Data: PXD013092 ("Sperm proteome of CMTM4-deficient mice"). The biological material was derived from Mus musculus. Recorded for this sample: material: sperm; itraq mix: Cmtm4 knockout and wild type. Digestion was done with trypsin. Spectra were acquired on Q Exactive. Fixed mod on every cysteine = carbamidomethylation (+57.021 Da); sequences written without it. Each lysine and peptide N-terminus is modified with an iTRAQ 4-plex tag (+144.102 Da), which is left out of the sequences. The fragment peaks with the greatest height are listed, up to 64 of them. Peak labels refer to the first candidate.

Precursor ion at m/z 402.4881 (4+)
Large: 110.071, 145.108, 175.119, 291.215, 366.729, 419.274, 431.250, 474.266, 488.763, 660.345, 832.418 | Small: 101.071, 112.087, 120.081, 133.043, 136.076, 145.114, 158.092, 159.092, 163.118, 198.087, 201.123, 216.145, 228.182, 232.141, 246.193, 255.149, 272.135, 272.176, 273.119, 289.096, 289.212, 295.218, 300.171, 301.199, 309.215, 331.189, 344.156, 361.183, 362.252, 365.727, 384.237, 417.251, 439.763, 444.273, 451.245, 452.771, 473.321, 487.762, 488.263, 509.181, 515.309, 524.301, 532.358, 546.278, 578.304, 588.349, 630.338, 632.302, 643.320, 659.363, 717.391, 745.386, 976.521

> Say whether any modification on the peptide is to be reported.
No, none.

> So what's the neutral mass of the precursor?
By the relation M = (m/z − 1.00728) × 4, M is 1605.923 Da.

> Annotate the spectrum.
| m/z | ion |
|---|---|
| 488.76 | b6²⁺ |
| 366.73 | b4²⁺ |
| 291.22 | y1 |
| 431.25 | b5²⁺ |
| 145.11 | whole tag |
| 419.27 | y2 |
| 309.22 | b3²⁺ |
| 532.36 | y3 |
| 232.14 | b1 |
| 976.52 | b6 |
| 632.30 | internal KDED |
| 101.07 | imm. Q |

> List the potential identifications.
SLKDEDVLQK (prob. 99%)

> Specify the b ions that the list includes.
b1, b3, b4, b5 and b6.

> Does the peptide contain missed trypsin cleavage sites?
Cleavage was missed after K3, for a total of 1.

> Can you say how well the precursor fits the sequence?
The deviation from the calculated m/z of 402.4899 is -4.4 ppm.

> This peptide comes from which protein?
Very-long-chain enoyl-CoA reductase (Tecr, Q9CY27), residues 58 to 67.